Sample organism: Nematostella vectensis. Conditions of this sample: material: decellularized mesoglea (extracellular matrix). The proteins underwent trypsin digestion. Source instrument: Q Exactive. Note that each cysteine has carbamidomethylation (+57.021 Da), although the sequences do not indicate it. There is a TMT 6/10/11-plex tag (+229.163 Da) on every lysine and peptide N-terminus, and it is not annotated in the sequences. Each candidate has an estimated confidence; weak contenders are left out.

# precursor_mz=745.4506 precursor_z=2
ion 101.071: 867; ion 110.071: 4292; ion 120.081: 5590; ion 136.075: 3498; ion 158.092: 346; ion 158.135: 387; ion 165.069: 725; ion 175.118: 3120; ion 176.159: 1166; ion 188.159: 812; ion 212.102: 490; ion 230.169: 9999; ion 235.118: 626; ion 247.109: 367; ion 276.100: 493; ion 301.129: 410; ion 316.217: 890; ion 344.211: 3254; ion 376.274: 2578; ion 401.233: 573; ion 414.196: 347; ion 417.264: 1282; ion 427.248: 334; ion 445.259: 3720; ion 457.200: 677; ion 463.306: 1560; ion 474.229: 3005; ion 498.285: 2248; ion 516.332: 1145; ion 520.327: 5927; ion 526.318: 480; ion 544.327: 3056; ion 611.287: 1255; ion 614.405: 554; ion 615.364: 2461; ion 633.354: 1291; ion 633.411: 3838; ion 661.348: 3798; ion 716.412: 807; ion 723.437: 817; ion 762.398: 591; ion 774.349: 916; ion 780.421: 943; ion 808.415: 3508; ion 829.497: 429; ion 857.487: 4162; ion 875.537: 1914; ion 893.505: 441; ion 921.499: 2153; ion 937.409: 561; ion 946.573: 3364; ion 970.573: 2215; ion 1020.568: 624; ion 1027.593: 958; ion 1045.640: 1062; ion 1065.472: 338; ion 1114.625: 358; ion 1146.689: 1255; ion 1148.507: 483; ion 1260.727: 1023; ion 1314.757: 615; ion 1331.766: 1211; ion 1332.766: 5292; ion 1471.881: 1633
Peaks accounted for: tag ion at 230.169, a1 at 316.217, b1 at 344.211, y1 at 376.274, a2 at 417.264, b2-H2O at 427.248, b2 at 445.259, y2 at 463.306, a3 at 516.332, y3 at 520.327, b3-H2O at 526.318, b3 at 544.327, b4 at 615.364, y4 at 633.411, a6 at 829.497, b6 at 857.487, y6 at 875.537, y7 at 946.573, b7 at 970.573, b8 at 1027.593, y8 at 1045.640, b9 at 1114.625, y9 at 1146.689
Match: NTVAEIIGSK, high
Modifications: only the fixed ones | Formula: C60[13C]8H118N14[15N]2O20 | Explained intensity: 49% | Cleavages seen: 8 of 9 | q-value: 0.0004 | Organism: Nematostella vectensis | Measured neutral mass: 1488.887 Da | Residues whose order the peaks leave open: E5-I6